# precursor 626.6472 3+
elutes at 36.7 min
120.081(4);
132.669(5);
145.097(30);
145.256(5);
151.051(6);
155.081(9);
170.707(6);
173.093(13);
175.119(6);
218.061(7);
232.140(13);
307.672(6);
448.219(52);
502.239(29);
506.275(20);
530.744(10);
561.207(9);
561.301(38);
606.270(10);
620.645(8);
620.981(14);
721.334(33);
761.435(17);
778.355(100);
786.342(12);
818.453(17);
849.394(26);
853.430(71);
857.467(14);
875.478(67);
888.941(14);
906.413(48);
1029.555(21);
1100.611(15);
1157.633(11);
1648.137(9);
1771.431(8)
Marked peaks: [(175.119, "y1"), (232.140, "y2"), (448.219, "y4"), (561.301, "y5"), (721.334, "y6"), (778.355, "y7"), (849.394, "y8"), (906.413, "y9"), (502.239, "y10++"), (530.744, "y11++"), (853.430, "y17++"), (888.941, "y18++"), (173.093, "b2"), (761.435, "b7"), (818.453, "b8"), (875.478, "b9"), (1029.555, "b11"), (155.081, "b2-H2O"), (857.467, "b9-H2O"), (506.275, "b11-H2O++"), (145.097, "a2"), (620.645, "parent-H2O+++"), (620.981, "parent-NH3+++"), (218.061, "internal-GC(+57.02)"), (120.081, "immonium F")]
Suggested sequence: TATLRAFGGPGAGC(+57.02)ISEGR
Reliability: 0.99
Also possible: none
Formula: C78H128N26O26S; Mass error: -0.9 ppm; Share of listed intensity explained: 87%; Bond coverage: 13 of 18; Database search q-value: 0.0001; From protein: Fructosamine-3-kinase (FN3K, Q9H479); Observed mass: 1876.920 Da

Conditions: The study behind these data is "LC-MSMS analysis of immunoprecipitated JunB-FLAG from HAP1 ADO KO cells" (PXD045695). The sample analysed here came from Homo sapiens. Sample conditions: strain: HAP1; material: cells; genotype: ADO knockout, transfected with JUNB-FLAG plasmid; health: chronic myelogenous leukemia derived cell line; treatment: non-targeting control siRNA; dose: 25 nM siRNA; medium: IMDM; extract: JUNB-FLAG immunoprecipitation (Flag-Trap), Arg-C digest. Recorded with HCD fragmentation (instrument: Orbitrap Eclipse).